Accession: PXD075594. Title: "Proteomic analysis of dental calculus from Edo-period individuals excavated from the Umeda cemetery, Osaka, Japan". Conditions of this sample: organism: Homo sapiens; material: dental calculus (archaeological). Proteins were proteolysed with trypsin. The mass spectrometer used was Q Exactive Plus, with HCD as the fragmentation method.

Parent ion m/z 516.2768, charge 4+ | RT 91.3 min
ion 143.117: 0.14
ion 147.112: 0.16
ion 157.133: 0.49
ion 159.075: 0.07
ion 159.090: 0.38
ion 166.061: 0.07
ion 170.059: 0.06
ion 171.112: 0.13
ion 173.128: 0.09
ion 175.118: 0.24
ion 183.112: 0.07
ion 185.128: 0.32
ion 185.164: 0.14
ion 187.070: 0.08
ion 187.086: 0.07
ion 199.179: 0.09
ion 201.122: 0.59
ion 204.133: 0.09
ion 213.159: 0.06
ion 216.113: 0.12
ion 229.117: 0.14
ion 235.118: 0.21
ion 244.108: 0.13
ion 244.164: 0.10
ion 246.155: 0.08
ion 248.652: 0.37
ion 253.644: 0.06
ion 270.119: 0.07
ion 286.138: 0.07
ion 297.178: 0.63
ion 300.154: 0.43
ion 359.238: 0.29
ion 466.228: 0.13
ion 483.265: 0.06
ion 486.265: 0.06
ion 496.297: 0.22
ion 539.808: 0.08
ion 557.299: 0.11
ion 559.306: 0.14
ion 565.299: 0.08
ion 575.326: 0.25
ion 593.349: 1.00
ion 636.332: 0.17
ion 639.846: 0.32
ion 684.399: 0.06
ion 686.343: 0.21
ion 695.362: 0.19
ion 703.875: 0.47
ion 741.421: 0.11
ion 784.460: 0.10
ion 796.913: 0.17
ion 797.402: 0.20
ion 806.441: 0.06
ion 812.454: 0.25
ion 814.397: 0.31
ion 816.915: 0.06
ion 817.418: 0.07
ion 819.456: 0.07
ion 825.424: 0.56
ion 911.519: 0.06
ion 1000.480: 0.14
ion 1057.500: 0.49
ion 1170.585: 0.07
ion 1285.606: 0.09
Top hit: LADLGWQEALTRDPHLAR, near certain
PTMs: none; Chemical formula: C91H144N28O27; Precursor mass error: +1.2 ppm; Explained intensity: 68%; Cleavages seen: 14 of 17; Measured neutral mass: 2061.078 Da
Labelled peaks:
ion 143.117: 0.14 <int LG-CO>
ion 147.112: 0.16 <none>
ion 157.133: 0.49 <a2>
ion 159.075: 0.07 <int AD-CO>
ion 159.090: 0.38 <imm W>
ion 166.061: 0.07 <none>
ion 170.059: 0.06 <none>
ion 171.112: 0.13 <int LG>
ion 173.128: 0.09 <none>
ion 175.118: 0.24 <y1>
ion 183.112: 0.07 <none>
ion 185.128: 0.32 <b2>
ion 185.164: 0.14 <none>
ion 187.070: 0.08 <int AD>
ion 187.086: 0.07 <none>
ion 199.179: 0.09 <none>
ion 201.122: 0.59 <int DL-CO>
ion 204.133: 0.09 <none>
ion 213.159: 0.06 <none>
ion 216.113: 0.12 <int GW-CO>
ion 229.117: 0.14 <int DL>
ion 235.118: 0.21 <int PH>
ion 244.108: 0.13 <int GW>
ion 244.164: 0.10 <none>
ion 246.155: 0.08 <y2>
ion 248.652: 0.37 <y4++>
ion 253.644: 0.06 <none>
ion 270.119: 0.07 <none>
ion 286.138: 0.07 <int DLG>
ion 297.178: 0.63 <y5++>
ion 300.154: 0.43 <b3>
ion 359.238: 0.29 <y3>
ion 466.228: 0.13 <none>
ion 483.265: 0.06 <y8++>
ion 486.265: 0.06 <int LTRD>
ion 496.297: 0.22 <y4>
ion 539.808: 0.08 <y9++>
ion 557.299: 0.11 <none>
ion 559.306: 0.14 <none>
ion 565.299: 0.08 <none>
ion 575.326: 0.25 <y10++>
ion 593.349: 1.00 <y5>
ion 636.332: 0.17 <none>
ion 639.846: 0.32 <y11++>
ion 684.399: 0.06 <none>
ion 686.343: 0.21 <none>
ion 695.362: 0.19 <y12-NH3++>
ion 703.875: 0.47 <y12++>
ion 741.421: 0.11 <none>
ion 784.460: 0.10 <none>
ion 796.913: 0.17 <y13++>
ion 797.402: 0.20 <none>
ion 806.441: 0.06 <none>
ion 812.454: 0.25 <none>
ion 814.397: 0.31 <none>
ion 816.915: 0.06 <y14-NH3++>
ion 817.418: 0.07 <y14-NH3++ iso1>
ion 819.456: 0.07 <none>
ion 825.424: 0.56 <y14++>
ion 911.519: 0.06 <none>
ion 1000.480: 0.14 <none>
ion 1057.500: 0.49 <none>
ion 1170.585: 0.07 <none>
ion 1285.606: 0.09 <none>